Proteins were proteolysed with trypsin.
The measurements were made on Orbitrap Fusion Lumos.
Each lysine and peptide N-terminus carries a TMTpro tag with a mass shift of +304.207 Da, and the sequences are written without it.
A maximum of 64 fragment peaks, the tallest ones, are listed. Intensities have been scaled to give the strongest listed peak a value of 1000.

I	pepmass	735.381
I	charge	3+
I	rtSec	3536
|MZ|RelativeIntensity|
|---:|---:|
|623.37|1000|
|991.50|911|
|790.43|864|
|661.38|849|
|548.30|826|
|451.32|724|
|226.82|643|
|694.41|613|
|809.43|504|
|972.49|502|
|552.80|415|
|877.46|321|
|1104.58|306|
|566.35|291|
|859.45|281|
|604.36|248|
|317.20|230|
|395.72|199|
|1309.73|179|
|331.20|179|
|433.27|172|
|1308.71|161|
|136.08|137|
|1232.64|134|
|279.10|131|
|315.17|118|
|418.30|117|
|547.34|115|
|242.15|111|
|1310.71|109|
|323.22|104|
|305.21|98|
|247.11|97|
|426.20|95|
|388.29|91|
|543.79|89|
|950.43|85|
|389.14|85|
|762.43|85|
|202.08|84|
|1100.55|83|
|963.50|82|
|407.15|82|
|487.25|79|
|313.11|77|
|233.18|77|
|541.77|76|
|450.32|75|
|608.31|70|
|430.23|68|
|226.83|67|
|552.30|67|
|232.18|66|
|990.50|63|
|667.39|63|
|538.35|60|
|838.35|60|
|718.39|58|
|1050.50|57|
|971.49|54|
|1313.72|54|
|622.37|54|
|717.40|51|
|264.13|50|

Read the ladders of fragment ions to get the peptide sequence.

Taking the precursor at m/z 735.381 with its charge of 3+, we get a neutral mass of 2203.121 Da.

y series, read from the C-terminus, starting from water plus a proton (19.018):
y1 451.32: +432.30 = K(+304.21)
y2 566.35: +115.03 = D
y3 623.37: +57.02 = G
y4 694.41: +71.04 = A
y5 809.43: +115.02 = D
y6 972.49: +163.06 = Y
y7 1100.55: +128.06 = Q
Delta (MH+ - last y): 1103.58 = residues left unassigned

The b ladder begins at 1.007 (a proton) and is read from the N-terminus:
b1 433.27: +432.26 = Q with the terminal +304.21
b2 548.30: +115.03 = D
b3 661.38: +113.08 = L/I
b4 790.43: +129.05 = E
b5 877.46: +87.03 = S
b6 991.50: +114.04 = N
b7 1104.58: +113.08 = L/I
b8 1232.64: +128.06 = Q

Sequence matched: QDIESNLQYDAGDK (theoretical mass 2203.125 Da). The mass differences alone cannot distinguish L from I.

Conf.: 0.99
Matched peaks:
623.37: y3+
991.50: b6+
790.43: b4+
661.38: b3+
548.30: b2+
451.32: y1+
694.41: y4+
809.43: y5+
972.49: y6+
877.46: b5+
1104.58: b7+
566.35: y2+
859.45: b5-H2O+
433.27: b1+
136.08: imm(Y)
1232.64: b8+
279.10: internal YD
315.17: internal SNL
242.15: internal LQ
305.21: intact tag
762.43: a4+
202.08: internal SN
1100.55: y7+
407.15: internal QYD
541.77: y7-H2O++